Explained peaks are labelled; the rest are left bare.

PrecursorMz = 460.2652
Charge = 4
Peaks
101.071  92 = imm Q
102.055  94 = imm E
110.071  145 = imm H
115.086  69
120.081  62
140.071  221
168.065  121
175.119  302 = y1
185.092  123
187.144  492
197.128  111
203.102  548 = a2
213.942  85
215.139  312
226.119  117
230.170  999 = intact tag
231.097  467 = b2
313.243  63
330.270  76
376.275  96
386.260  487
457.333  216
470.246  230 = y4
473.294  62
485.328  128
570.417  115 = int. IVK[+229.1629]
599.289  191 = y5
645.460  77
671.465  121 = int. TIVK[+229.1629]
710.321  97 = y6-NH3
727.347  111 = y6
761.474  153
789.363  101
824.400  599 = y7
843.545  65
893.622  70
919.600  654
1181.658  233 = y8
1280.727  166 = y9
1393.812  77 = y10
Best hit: TEITIVK[+229.1629]PQESAHR
Confidence: very high, 99%
Mods: a TMT 6/10/11-plex tag on K7
Formula: C77[13C]4H137N22[15N]O25
Monoisotopic mass: 1837.0261 Da
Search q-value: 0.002
Protein match: Septin-9 (SEPTIN9, Q9UHD8)
Position in protein: 150-163
Organism: Homo sapiens
Measured neutral mass: 1837.032 Da

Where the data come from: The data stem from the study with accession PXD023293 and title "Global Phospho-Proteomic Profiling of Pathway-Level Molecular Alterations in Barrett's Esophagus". Sample origin: Homo sapiens. Proteins were cut into peptides with trypsin. Tandem mass spectra were obtained on Q Exactive HF-X. The software merged each recognised isotope cluster into one peak at charge 1.